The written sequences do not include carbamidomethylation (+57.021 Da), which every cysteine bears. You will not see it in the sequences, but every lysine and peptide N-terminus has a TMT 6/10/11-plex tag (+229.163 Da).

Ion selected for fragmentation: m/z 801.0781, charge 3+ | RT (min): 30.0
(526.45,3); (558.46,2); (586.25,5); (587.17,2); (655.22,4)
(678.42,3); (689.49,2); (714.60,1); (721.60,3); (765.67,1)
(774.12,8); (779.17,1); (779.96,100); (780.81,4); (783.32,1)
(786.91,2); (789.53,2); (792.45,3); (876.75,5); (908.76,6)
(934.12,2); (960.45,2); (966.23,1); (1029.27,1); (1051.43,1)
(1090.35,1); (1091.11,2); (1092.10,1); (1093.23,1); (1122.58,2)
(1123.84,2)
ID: AAVDAGFVPNDM(ox)QVGQTGK + a sodium ion in place of a proton (+21.982 Da) (site open) (low)
Precursor neutral mass: 2400.212 Da
Annotation:
y11 2+ 721.60
y15 2+ 908.76
b13 2+ 792.45

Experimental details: Organism of origin: Mus musculus. Sample conditions: material: liver; strain: Collaborative Cross inbred strains (mixed); mixed: 10 Collaborative Cross mice of both sexes plus pooled reference channel. The protein sample was treated with trypsin for digestion. Peptides were fragmented with CID and the spectra were recorded on Orbitrap Fusion Lumos. Fragments were measured at unit resolution, so match them within 0.5 m/z.